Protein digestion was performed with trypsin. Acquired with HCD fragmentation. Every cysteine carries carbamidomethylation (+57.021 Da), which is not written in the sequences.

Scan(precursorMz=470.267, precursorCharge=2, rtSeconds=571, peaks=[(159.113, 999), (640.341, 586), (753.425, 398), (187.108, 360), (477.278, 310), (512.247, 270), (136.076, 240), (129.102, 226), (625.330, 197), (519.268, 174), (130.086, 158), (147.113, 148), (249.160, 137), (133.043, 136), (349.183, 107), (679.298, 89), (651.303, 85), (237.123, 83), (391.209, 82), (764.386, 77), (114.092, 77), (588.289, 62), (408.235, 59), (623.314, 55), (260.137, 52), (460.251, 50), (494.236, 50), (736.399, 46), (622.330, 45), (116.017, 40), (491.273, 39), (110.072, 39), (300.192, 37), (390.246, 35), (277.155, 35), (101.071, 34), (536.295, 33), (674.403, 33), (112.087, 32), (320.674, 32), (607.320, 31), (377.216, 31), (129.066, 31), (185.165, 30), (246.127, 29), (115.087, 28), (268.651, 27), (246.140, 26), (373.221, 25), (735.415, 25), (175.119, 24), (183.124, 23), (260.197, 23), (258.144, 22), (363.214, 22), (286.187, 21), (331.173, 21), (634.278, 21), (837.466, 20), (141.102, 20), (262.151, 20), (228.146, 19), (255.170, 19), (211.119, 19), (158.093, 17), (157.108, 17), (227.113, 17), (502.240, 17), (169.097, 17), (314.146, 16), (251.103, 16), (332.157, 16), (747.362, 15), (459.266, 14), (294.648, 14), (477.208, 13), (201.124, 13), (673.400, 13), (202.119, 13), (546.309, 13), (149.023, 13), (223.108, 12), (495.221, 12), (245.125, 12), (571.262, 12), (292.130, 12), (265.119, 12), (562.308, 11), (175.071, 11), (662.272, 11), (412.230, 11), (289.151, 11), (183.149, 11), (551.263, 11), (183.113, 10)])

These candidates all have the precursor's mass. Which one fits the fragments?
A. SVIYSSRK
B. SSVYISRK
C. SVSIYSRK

Best fit: A

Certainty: firm
Ion assignments: 159.113 [a2], 640.341 [y5], 753.425 [y6], 187.108 [b2], 477.278 [y4], 136.076 [imm. Y], 129.102 [y1-H2O], 130.086 [y1-NH3], 147.113 [y1], 249.160 [internal IY-CO], 623.314 [y5-NH3], 460.251 [y4-NH3], 494.236 [internal YSSR], 736.399 [y6-NH3], 622.330 [y5-H2O], 300.192 [b3], 390.246 [y3], 277.155 [internal IY], 112.087 [imm. R-NH3], 320.674 [y5²⁺], 377.216 [y6²⁺], 373.221 [y3-NH3], 735.415 [y6-H2O], 286.187 [y2-NH3], 331.173 [internal SSR], 169.097 [b2-H2O], 251.103 [internal YS], 459.266 [y4-H2O], 223.108 [internal YS-CO], 175.071 [internal SS]